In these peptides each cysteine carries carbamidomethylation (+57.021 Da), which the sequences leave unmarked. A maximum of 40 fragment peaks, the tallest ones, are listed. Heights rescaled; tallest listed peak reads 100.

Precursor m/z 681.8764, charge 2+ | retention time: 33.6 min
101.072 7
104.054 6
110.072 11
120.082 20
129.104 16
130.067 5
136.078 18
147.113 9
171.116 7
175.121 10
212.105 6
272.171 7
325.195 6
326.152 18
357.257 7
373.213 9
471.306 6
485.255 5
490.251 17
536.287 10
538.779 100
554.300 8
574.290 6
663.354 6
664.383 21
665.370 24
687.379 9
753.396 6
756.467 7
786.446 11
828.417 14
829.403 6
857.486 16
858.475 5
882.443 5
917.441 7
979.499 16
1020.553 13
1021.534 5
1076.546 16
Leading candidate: IGTAYAVLSNPEK
Est. probability: 0.99
Theoretical neutral mass: 1361.7191 Da | Mass error: +14.1 ppm | Matched intensity: 25% | Protein match: DnaJ homolog subfamily B member 12 (DNAJB12, Q9NXW2) | Position in protein: 154-166 | Protein's organism: Homo sapiens | Termini: one end was not made by the enzyme
Peak assignments:
101.072 7 ?
104.054 6 ?
110.072 11 ?
120.082 20 ?
129.104 16 y1-H2O
130.067 5 ?
136.078 18 Y immonium
147.113 9 y1
171.116 7 b2
175.121 10 ?
212.105 6 ?
272.171 7 ?
325.195 6 b4-H2O
326.152 18 ?
357.257 7 ?
373.213 9 y3
471.306 6 ?
485.255 5 ?
490.251 17 ?
536.287 10 ?
538.779 100 ?
554.300 8 ?
574.290 6 y5
663.354 6 ?
664.383 21 ?
665.370 24 ?
687.379 9 y6
753.396 6 ?
756.467 7 ?
786.446 11 y7
828.417 14 ?
829.403 6 ?
857.486 16 y8
858.475 5 b9-H2O
882.443 5 ?
917.441 7 ?
979.499 16 ?
1020.553 13 y9
1021.534 5 ?
1076.546 16 ?

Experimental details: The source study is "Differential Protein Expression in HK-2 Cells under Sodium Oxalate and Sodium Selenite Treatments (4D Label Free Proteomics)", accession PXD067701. The sample derives from Homo sapiens. The sample: strain: HK-2; material: cells; treatment: sodium oxalate. enzyme=trypsin. Acquisition: HCD on Q Exactive.